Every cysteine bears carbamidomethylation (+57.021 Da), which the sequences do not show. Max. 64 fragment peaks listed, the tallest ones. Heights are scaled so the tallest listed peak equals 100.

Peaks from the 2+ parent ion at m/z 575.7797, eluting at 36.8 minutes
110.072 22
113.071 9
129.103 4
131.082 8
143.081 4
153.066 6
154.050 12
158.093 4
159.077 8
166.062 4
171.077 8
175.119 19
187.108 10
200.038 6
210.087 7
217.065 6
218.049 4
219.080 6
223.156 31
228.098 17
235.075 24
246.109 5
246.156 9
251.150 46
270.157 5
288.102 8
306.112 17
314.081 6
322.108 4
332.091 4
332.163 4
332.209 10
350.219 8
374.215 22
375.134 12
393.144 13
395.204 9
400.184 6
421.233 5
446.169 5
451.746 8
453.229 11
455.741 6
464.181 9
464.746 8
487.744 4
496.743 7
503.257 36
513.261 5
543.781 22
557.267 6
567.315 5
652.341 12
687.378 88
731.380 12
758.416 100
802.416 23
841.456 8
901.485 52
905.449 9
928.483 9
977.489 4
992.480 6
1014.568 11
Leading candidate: ASSM[+15.9949]ALAEQAR
How sure: 0.99
Modifications: oxidation on M4
Molecular formula: C45H79N15O18S
Precursor mass error: +0.0 ppm
Backbone bonds with an ion: 8 of 10
Fragment annotation: 175.119 [y1]; 246.156 [y2]; 374.215 [y3]; 503.257 [y4]; 687.378 [y6]; 758.416 [y7]; 905.449 [y8]; 453.229 [y8++]; 992.480 [y9]; 496.743 [y9++]; 159.077 [b2]; 246.109 [b3]; 393.144 [b4]; 464.181 [b5]; 158.093 [y1-NH3]; 557.267 [y5-NH3]; 841.456 [y8-CH4SO]; 421.233 [y8-CH4SO++]; 928.483 [y9-CH4SO]; 464.746 [y9-CH4SO++]; 487.744 [y9-H2O++]; 228.098 [b3-H2O]; 375.134 [b4-H2O]; 400.184 [b5-CH4SO]; 446.169 [b5-H2O]; 131.082 [a2]; 543.781 [parent-CH4SO++]; 217.065 [SM[+15.9949]-H2O internal]; 219.080 [M[+15.9949]A internal]; 235.075 [SM[+15.9949] internal]; 288.102 [SM[+15.9949]A-H2O internal]; 306.112 [SM[+15.9949]A internal]; 322.108 [SSM[+15.9949] internal]; 332.163 [M[+15.9949]AL internal]

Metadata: Organism: Homo sapiens. The sample: method: Q Exactive, LC-MS/MS. Fragmentation method: HCD.